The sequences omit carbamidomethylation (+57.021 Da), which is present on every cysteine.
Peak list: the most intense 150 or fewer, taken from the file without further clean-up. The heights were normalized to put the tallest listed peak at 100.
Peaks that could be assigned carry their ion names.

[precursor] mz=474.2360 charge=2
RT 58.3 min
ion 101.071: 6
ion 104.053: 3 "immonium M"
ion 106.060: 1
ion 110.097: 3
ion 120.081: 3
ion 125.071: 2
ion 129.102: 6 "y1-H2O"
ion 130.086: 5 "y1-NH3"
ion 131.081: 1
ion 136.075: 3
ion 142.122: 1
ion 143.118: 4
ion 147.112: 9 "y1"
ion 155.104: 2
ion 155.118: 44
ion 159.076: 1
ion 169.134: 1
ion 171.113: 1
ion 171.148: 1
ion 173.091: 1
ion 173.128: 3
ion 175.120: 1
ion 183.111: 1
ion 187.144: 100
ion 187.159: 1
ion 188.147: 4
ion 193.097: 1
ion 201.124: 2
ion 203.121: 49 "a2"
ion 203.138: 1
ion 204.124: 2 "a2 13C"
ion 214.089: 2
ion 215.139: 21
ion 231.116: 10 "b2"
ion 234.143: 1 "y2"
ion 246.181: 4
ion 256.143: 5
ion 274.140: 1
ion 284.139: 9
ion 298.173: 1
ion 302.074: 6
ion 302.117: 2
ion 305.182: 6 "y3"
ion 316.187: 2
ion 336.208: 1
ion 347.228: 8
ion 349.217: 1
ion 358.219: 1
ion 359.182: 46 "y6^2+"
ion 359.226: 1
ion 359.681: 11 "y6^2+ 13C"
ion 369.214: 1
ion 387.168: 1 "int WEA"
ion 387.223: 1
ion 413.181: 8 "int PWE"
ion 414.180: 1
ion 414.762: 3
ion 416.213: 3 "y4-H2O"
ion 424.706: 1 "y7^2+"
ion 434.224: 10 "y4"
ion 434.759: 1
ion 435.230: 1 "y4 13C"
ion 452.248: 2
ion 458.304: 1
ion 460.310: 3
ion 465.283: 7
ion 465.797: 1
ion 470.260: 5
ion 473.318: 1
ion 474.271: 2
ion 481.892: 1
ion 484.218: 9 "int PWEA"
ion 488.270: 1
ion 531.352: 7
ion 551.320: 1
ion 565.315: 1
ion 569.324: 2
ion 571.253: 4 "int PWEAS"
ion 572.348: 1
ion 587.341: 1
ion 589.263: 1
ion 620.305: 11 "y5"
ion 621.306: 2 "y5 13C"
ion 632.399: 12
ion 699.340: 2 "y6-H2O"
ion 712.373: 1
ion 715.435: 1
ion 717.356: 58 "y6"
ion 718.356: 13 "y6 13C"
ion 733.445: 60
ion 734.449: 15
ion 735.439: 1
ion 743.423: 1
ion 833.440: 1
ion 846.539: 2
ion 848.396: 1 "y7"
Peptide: VMPWEASK
Confidence: very strong
Runners-up: none in contention
Modifications: none
Formula: C43H66N10O12S
Calculated mass: 946.4582 Da
Precursor mass error: -0.8 ppm
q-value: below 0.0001
Source protein: Exonuclease SbcC (BSQ49_04560, A0A3Q8CBW7)
Protein positions: 202-209
Organism: Liquorilactobacillus hordei
Observed mass: 946.457 Da
Residues the ladder does not order: none
Probably mixed in: TLTTALTVK (2+, m/z 474.29): b2 215.139, y2 246.181, b3 316.187, y3 347.228, y4 460.310, b5 488.270, y5 531.352, y6 632.399, y7 733.445

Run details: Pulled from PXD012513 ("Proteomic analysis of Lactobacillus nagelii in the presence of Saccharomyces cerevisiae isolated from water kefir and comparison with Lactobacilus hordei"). The sample was digested using trypsin. Fragmentation: HCD; instrument: Q Exactive HF.